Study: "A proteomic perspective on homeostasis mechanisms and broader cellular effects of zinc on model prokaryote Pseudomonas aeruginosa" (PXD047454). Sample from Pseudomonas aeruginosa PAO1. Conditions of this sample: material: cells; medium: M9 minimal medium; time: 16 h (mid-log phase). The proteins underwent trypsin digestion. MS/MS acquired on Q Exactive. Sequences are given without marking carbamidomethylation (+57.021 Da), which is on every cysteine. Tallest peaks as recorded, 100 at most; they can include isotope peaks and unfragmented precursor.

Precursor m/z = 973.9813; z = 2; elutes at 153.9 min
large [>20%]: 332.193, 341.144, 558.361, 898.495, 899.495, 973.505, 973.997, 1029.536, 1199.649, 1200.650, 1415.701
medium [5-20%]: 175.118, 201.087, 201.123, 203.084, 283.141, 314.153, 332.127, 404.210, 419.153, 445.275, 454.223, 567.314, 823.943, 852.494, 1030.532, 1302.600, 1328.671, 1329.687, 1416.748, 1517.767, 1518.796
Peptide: LSMAESEGLMPQDLINAK (99%)
Modifications: none
Molecular formula: C82H139N21O29S2
Calculated mass: 1945.9489 Da
Explained intensity: 71%
Cleavages seen: 9 of 17
Protein match: DNA-directed RNA polymerase subunit beta (rpoB, Q51561)
Location: 484-501
Species: Pseudomonas aeruginosa
Measured neutral mass: 1945.948 Da
Order not shown by the fragments: L1-S2, M3-E5, G8-L9, P11-D13, N16-K18
Annotated peaks:
int AE: 201.087
b2: 201.123
int MA: 203.084
b3-H2O: 314.153
int MAE: 332.127
y3: 332.193
int PQD: 341.144
y4: 445.275
y5: 558.361
int PQDLI: 567.314
y8: 898.495
y8+i: 899.495
y9: 1029.536
y9+i: 1030.532
y11: 1199.649
y11+i: 1200.650
y12: 1328.671
y13: 1415.701